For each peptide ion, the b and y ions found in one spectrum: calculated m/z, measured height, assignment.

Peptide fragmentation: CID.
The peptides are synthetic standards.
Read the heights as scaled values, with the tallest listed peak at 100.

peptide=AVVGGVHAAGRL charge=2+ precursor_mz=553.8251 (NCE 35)
171.11; 4 [b2] | 310.68; 2 [b7 2+] | 312.68; 6 [y6 2+] | 345.22; 8 [y3]
381.72; 6 [b9 2+] | 384.22; 14 [b5] | 390.73; 4 [y8 2+] | 410.23; 4 [b10 2+]
416.26; 14 [y4] | 419.24; 37 [y9 2+] | 468.77; 100 [y10 2+] | 483.29; 10 [b6]
487.30; 22 [y5] | 488.28; 33 [b11 2+] | 518.31; 29 [y11 2+] | 620.35; 8 [b7]
624.36; 35 [y6] | 691.39; 8 [b8] | 723.43; 10 [y7] | 762.43; 6 [b9]
780.45; 14 [y8] | 819.45; 4 [b10] | 837.47; 24 [y9] | 936.54; 12 [y10]

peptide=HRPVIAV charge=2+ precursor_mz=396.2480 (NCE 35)
118.09; 3 [y1] | 189.12; 11 [y2] | 245.65; 2 [b4 2+] | 294.17; 12 [b2]
302.21; 23 [y3] | 337.71; 100 [b6 2+] | 490.29; 7 [b4] | 498.33; 11 [y5]
603.37; 29 [b5] | 654.43; 1 [y6] | 674.41; 21 [b6]

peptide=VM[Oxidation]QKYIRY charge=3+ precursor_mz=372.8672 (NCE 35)
182.08; 20 [y1] | 226.14; 2 [y3 2+] | 247.11; 6 [b2] | 252.14; 5 [b4 2+]
307.67; 13 [y4 2+] | 333.67; 4 [b5 2+] | 338.18; 14 [y2] | 390.21; 1 [b6 2+]
435.75; 13 [y6 2+] | 451.27; 44 [y3] | 468.26; 29 [b7 2+] | 503.26; 7 [b4]
509.26; 100 [y7 2+] | 614.33; 13 [y4] | 666.33; 1 [b5]

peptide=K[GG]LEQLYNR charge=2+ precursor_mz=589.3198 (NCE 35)
175.12; 2 [y1] | 289.16; 16 [y2] | 356.23; 34 [b2] | 452.23; 54 [y3]
468.25; 2 [y7 2+] | 485.27; 36 [b3] | 565.31; 34 [y4] | 613.33; 8 [b4]
693.37; 42 [y5] | 726.41; 26 [b5] | 822.41; 100 [y6] | 889.48; 16 [b6]
935.49; 9 [y7] | 1003.52; 6 [b7]

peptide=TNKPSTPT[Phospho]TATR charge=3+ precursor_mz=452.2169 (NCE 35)
175.12; 2 [y1] | 216.10; 3 [b2] | 221.13; 2 [b4 2+] | 264.64; 1 [b5 2+]
315.17; 13 [b6 2+] | 344.19; 1 [b3] | 347.20; 1 [y3] | 363.69; 26 [b7 2+]
414.19; 100 [y7 2+] | 441.25; 8 [b4] | 504.72; 1 [b9 2+] | 506.23; 1 [y9 2+]
528.28; 6 [b5] | 540.24; 2 [b10 2+] | 570.28; 5 [y10 2+] | 590.77; 2 [b11 2+]
627.30; 2 [y11 2+] | 629.27; 15 [y5] | 726.32; 2 [y6]

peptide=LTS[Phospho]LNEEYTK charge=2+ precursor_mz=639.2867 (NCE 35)
215.14; 23 [b2] | 248.16; 14 [y2] | 382.14; 12 [b3] | 392.18; 5 [y6 2+]
411.22; 34 [y3] | 448.72; 3 [y7 2+] | 495.22; 5 [b4] | 532.22; 25 [y8 2+]
540.27; 39 [y4] | 582.74; 64 [y9 2+] | 609.26; 19 [b5] | 669.31; 35 [y5]
738.31; 9 [b6] | 783.35; 100 [y6] | 867.35; 8 [b7] | 896.44; 24 [y7]
1030.41; 3 [b8] | 1063.43; 83 [y8] | 1131.46; 8 [b9] | 1164.48; 7 [y9]

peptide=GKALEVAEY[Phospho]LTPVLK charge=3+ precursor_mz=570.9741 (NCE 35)
186.12; 1 [b2] | 228.66; 3 [y4 2+] | 257.16; 1 [b3] | 260.20; 4 [y2]
279.19; 2 [y5 2+] | 299.68; 4 [b6 2+] | 335.20; 4 [b7 2+] | 359.27; 4 [y3]
370.24; 5 [b4] | 399.72; 5 [b8 2+] | 456.32; 71 [y4] | 457.24; 29 [y7 2+]
499.29; 18 [b5] | 521.76; 79 [y8 2+] | 557.37; 100 [y5] | 577.78; 2 [b10 2+]
598.36; 36 [b6] | 606.82; 25 [y10 2+] | 628.30; 64 [b11 2+] | 669.39; 35 [b7]
670.45; 32 [y6] | 671.34; 19 [y11 2+] | 726.36; 12 [b13 2+] | 763.40; 3 [y13 2+]
782.90; 30 [b14 2+] | 798.44; 14 [b8] | 913.48; 16 [y7] | 1041.47; 15 [b9]
1042.52; 7 [y8]

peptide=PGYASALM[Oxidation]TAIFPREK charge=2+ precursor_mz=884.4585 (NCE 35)
318.14; 5 [b3] | 389.18; 15 [b4] | 432.26; 5 [y3] | 529.31; 90 [y4]
547.25; 15 [b6] | 554.79; 5 [y9 2+] | 611.34; 10 [y10 2+] | 646.86; 5 [y11 2+]
660.34; 20 [b7] | 676.38; 100 [y5] | 690.37; 10 [y12 2+] | 725.89; 10 [y13 2+]
746.88; 5 [b14 2+] | 789.46; 45 [y6] | 807.37; 20 [b8] | 811.41; 40 [b15 2+]
835.93; 20 [y15 2+] | 860.50; 50 [y7] | 908.42; 15 [b9] | 961.55; 55 [y8]
979.46; 20 [b10] | 1092.54; 50 [b11] | 1108.58; 30 [y9] | 1221.67; 50 [y10]
1239.61; 45 [b12] | 1292.70; 25 [y11] | 1379.74; 25 [y12] | 1450.77; 10 [y13]
1621.80; 20 [b15]

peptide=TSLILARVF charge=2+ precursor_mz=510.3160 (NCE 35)
166.09; 25 [y1] | 189.09; 6 [b2] | 265.15; 21 [y2] | 302.17; 20 [b3]
303.19; 3 [y5 2+] | 359.73; 1 [y6 2+] | 378.24; 17 [b7 2+] | 415.26; 48 [b4]
416.28; 22 [y7 2+] | 421.26; 25 [y3] | 427.78; 47 [b8 2+] | 459.79; 3 [y8 2+]
492.29; 100 [y4] | 528.34; 24 [b5] | 599.38; 15 [b6] | 605.38; 98 [y5]
718.46; 41 [y6] | 755.48; 35 [b7] | 831.55; 19 [y7] | 854.55; 69 [b8]

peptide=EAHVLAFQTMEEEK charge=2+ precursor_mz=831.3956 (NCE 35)
276.16; 3 [y2] | 338.15; 16 [b3] | 405.20; 4 [y3] | 437.21; 19 [b4]
534.24; 7 [y4] | 550.30; 23 [b5] | 621.34; 30 [b6] | 665.28; 9 [y5]
731.36; 74 [y12 2+] | 758.34; 3 [b13 2+] | 766.33; 26 [y6] | 768.40; 17 [b7]
894.39; 20 [y7] | 896.46; 10 [b8] | 997.51; 6 [b9] | 1041.46; 65 [y8]
1112.49; 84 [y9] | 1128.55; 6 [b10] | 1225.58; 100 [y10] | 1257.59; 7 [b11]
1324.65; 28 [y11] | 1386.64; 9 [b12] | 1515.68; 7 [b13]

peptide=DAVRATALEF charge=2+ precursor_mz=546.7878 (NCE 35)
166.09; 13 [y1] | 187.07; 1 [b2] | 286.14; 2 [b3] | 295.13; 15 [y2]
399.73; 12 [b8 2+] | 408.21; 13 [y3] | 442.24; 6 [b4] | 453.76; 4 [y8 2+]
464.25; 100 [b9 2+] | 479.25; 10 [y4] | 489.27; 3 [y9 2+] | 513.28; 5 [b5]
580.30; 6 [y5] | 614.33; 16 [b6] | 651.33; 4 [y6] | 685.36; 22 [b7]
798.45; 60 [b8] | 807.44; 6 [y7] | 906.50; 2 [y8] | 927.49; 70 [b9]